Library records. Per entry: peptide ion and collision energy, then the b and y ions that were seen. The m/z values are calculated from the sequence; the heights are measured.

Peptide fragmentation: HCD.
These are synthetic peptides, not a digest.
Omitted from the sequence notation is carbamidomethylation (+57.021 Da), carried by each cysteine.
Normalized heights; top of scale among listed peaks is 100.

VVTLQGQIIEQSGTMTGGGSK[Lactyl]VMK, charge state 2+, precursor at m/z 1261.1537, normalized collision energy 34
147.113	22	y_1
199.144	50	b_2
300.192	87	b_3
377.222	32	y_3
541.334	32	b_5
664.370	26	y_5
721.391	28	y_6
726.414	26	b_7
835.434	90	y_8
839.499	55	b_8
936.482	81	y_9
1067.522	42	y_10
1168.570	28	y_11
1225.592	100	y_12
1312.624	88	y_13
1440.682	37	y_14
1569.725	86	y_15
1682.809	65	y_16

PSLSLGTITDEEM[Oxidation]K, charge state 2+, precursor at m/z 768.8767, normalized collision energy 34
147.113	18	y_1
185.092	95	b_2
294.148	38	y_2
298.176	40	b_3
385.208	56	b_4
423.191	16	y_3
498.292	8	b_5
552.233	24	y_4
555.314	6	b_6
656.361	4	b_7
667.260	22	y_5
768.308	49	y_6
881.392	27	y_7
982.440	24	y_8
1039.461	100	y_9
1152.545	35	y_10
1239.577	49	y_11
1243.605	2	b_12
1352.661	16	y_12
1439.693	15	y_13

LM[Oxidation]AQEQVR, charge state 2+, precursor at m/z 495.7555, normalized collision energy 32
175.119	36	y_1
261.127	27	b_2
274.187	6	y_2
330.177	2	y_5^2
332.164	3	b_3
365.696	1	y_6^2
402.246	7	y_3
439.213	13	y_7^2
531.289	21	y_4
589.265	2	b_5
659.347	23	y_5
730.384	100	y_6
877.420	10	y_7

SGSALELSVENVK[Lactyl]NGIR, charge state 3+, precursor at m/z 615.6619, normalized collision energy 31
145.061	6	b_2
175.119	100	y_1
232.093	15	b_3
288.203	8	y_2
303.130	4	b_4
345.224	4	y_3
379.730	1	y_6^2
416.214	11	b_5
436.751	3	y_7^2
459.267	23	y_4
659.383	25	y_5
715.386	2	y_12^2
745.373	6	b_8
758.452	17	y_6
807.446	5	y_14^2
872.495	23	y_7
973.484	3	b_10
1001.537	14	y_8
1087.527	2	b_11
1100.606	7	y_9
1186.595	3	b_12
1187.638	6	y_10

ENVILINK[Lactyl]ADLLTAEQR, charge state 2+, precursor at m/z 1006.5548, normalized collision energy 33
175.119	26	y_1
244.093	68	b_2
303.178	27	y_2
343.161	94	b_3
432.220	12	y_3
456.245	50	b_4
503.257	14	y_4
569.329	16	b_5
604.305	30	y_5
682.413	7	b_6
717.389	22	y_6
830.473	43	y_7
945.500	26	y_8
1016.537	54	y_9
1216.653	29	y_10
1330.696	100	y_11
1443.780	68	y_12
1556.864	48	y_13
1669.948	12	y_14

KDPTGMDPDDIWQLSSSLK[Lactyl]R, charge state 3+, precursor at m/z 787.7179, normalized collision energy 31
175.119	28	y_1
244.129	6	b_2
341.182	2	b_3
375.235	12	y_2
431.753	1	y_7^2
488.319	17	y_3
495.783	1	y_8^2
536.716	5	b_10^2
593.258	2	b_11^2
630.292	8	b_6
662.383	29	y_5
686.298	9	b_12^2
702.878	4	y_11^2
745.319	13	b_7
749.415	100	y_6
750.327	2	b_13^2
760.391	2	y_12^2
806.869	1	b_14^2
842.371	1	b_8
862.499	64	y_7
937.417	4	b_17^2
957.398	4	b_9
990.558	28	y_8
1059.512	3	y_18^2
1072.425	10	b_10
1176.637	8	y_9
1185.509	18	b_11
1371.589	7	b_12

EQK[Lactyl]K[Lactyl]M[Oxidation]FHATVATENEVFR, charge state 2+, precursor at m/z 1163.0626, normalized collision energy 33
175.119	32	y_1
258.108	5	b_2
322.187	9	y_2
421.256	13	y_3
458.225	20	b_3
550.298	6	y_4
658.341	7	b_4
664.341	27	y_5
687.344	8	y_12^2
793.384	6	y_6
894.432	28	y_7
965.469	55	y_8
1034.512	9	y_16^2
1064.537	39	y_9
1089.503	7	b_7
1165.585	75	y_10
1236.622	100	y_11
1373.681	70	y_12
1520.749	38	y_13

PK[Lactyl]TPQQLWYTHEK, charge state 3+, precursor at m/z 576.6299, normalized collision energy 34
147.113	15	y_1
248.642	6	b_4^2
276.155	9	y_2
298.176	35	b_2
312.671	53	b_5^2
339.166	4	y_5^2
376.701	15	b_6^2
399.224	93	b_3
413.214	44	y_3
432.206	6	y_6^2
514.262	47	y_4
624.335	62	b_5
677.325	74	y_5
752.394	44	b_6
863.405	100	y_6
865.478	12	b_7
976.489	29	y_7
1104.547	8	y_8

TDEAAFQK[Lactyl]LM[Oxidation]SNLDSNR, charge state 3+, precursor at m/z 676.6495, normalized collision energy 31
175.119	74	y_1
217.082	100	b_2
246.114	4	y_4^2
289.162	6	y_2
346.124	42	b_3
376.194	41	y_3
403.194	1	y_7^2
417.162	34	b_4
476.711	3	y_8^2
482.225	15	b_8^2
488.199	28	b_5
491.221	52	y_4
533.253	10	y_9^2
604.305	36	y_5
635.267	12	b_6
697.341	13	y_11^2
718.348	26	y_6
769.364	1	b_13^2
770.875	3	y_12^2
805.380	75	y_7
806.393	14	y_13^2
927.415	3	b_16^2
952.415	66	y_8
963.442	5	b_8
1065.499	53	y_9
1265.615	15	y_10

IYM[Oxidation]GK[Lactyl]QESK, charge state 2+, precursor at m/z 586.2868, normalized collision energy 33
147.113	12	y_1
234.145	19	y_2
277.155	28	b_2
346.185	8	y_5^2
363.187	10	y_3
448.213	11	y_7^2
491.246	15	y_4
529.745	26	y_8^2
691.362	6	y_5
748.384	100	y_6
895.419	95	y_7
1058.482	31	y_8